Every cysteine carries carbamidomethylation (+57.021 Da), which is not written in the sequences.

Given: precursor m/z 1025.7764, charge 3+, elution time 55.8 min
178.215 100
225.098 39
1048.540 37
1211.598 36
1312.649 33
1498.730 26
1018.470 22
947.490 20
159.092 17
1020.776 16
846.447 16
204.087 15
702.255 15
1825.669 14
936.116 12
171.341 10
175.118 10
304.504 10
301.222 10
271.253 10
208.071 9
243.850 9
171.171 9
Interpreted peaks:
159.092	W immonium
175.118	y1
225.098	b2
702.255	b6
846.447	y6
947.490	y7
1048.540	y8
1211.598	y9
1312.649	y10
1498.730	y11
Peptide: SHSDQM[Oxidation]LTCNSDGQWTYTTFCVHKR
Posterior probability: 90%
Chemical formula: C128H191N39O44S3
Monoisotopic mass: 3074.3069 Da
Precursor mass error: +0.1 ppm
Explained intensity: 50%
Residues whose order the peaks leave open: S1-H2, S3-M6, L7-Q14, F20-K24

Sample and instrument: The sample comes from Macaca mulatta. Sample conditions: material: depleted plasma; health: cortical injury of primary motor cortex; time: 14 days after injury (before second infusion). The proteins were cleaved with trypsin. Mass spectrometer: Orbitrap Fusion Lumos. Fragmentation method: HCD.